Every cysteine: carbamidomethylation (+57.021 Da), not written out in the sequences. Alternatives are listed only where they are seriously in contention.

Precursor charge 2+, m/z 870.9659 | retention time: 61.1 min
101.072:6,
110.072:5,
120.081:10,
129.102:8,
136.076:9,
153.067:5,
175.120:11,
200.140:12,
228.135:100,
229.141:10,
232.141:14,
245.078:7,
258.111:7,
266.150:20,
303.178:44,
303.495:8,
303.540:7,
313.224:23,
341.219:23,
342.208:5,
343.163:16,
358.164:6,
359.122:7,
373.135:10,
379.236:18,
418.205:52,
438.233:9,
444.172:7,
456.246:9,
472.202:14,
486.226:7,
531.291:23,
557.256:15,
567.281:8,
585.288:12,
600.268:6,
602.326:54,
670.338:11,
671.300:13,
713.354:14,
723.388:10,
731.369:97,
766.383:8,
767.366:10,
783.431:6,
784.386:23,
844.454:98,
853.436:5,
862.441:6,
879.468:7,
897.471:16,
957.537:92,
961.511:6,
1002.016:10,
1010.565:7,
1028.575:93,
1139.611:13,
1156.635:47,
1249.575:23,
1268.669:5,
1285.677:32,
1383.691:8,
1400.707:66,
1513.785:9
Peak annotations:
  175.120 y1+ +R
  232.141 y2+ +G
  303.178 y3+ +A
  418.205 y4+ +D
  531.291 y5+ +I
  602.326 y6+ +A
  731.369 y7+ +E
  844.454 y8+ +I
  957.537 y9+ +L
  1028.575 y10+ +A
  1156.635 y11+ +Q
  1285.677 y12+ +E
  1400.707 y13+ +D
  1513.785 y14+ +I
  228.135 b3+ +GGI
  341.219 b4+ +I
  456.246 b5+ +D
  585.288 b6+ +E
  713.354 b7+ +Q
  784.386 b8+ +A
  897.471 b9+ +L
  438.233 b5-H2O+
  567.281 b6-H2O+
  767.366 b8-NH3+
  200.140 a3+
  313.224 a4+
  862.441 parent-NH3++
  245.078 internal DE
  258.111 internal EQ
  358.164 internal IDE
  373.135 internal DEQ
  444.172 internal DEQA
  101.072 imm. Q
Proposed sequence: GGIIDEQALIEAIDAGR
Reliability: very high, 99%
PTMs: none; Intensity explained: 77%; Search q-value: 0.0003; From protein: D-3-phosphoglycerate dehydrogenase (serA, A0ABT6TF53); Position in protein: 233-249; Precursor neutral mass: 1739.917 Da; Residues the ladder does not order: G1-I3

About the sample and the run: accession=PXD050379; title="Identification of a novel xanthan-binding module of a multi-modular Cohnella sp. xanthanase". The sample analysed here came from Cohnella sp. Sample details: strain: 56 VKM B-36720; genome: JAZDQE000000000; material: culture supernatant (secretome); extract: in-gel tryptic digest. The protease used was trypsin. Run on Q Exactive HF, fragmented with HCD.